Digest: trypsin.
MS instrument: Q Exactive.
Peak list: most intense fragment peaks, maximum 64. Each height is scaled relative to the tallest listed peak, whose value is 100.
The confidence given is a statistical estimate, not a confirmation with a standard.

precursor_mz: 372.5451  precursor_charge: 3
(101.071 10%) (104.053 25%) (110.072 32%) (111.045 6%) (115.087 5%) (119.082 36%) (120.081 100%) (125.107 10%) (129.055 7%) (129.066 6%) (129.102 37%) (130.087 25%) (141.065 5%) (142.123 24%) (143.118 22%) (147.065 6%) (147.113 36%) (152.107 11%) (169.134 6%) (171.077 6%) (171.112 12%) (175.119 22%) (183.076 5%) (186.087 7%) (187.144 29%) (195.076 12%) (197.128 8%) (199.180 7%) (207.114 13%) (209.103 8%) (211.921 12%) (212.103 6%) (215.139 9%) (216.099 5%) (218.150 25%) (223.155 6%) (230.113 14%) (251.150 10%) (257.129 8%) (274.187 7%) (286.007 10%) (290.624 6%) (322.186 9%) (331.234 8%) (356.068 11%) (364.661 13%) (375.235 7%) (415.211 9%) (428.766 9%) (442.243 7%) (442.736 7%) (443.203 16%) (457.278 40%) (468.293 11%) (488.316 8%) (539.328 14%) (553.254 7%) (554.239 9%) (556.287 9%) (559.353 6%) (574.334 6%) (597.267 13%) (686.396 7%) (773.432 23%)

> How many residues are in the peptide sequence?
Residues: 10.

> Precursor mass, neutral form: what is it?
From (m/z − 1.00728) × 3 we get 1114.613 Da.

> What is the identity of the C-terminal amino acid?
Lysine (K)

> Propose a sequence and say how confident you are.
LTQSFAHIAK (confidence 99%)

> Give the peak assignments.
ion	m/z
Q immonium	101.071
H immonium	110.072
F immonium	120.081
y1-H2O	129.102
y1-NH3	130.087
y1	147.113
a2	187.144
b2-H2O	197.128
b2	215.139
y2	218.150
internal-AHI	322.186
y3	331.234
y8-H2O++	442.243
y8-NH3++	442.736
internal-SFAH	443.203
y4	468.293
y5	539.328
y6	686.396
y7	773.432

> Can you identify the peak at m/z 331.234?
The annotation at m/z 331.234 is y3, which stands for the last 3 residues (IAK), charge 1+.

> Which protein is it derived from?
DNA polymerase III PolC-type (polC, P13267), residues 68 to 77.

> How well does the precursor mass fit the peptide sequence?
The mass error is 0.0 ppm, as the calculated m/z is 372.5451.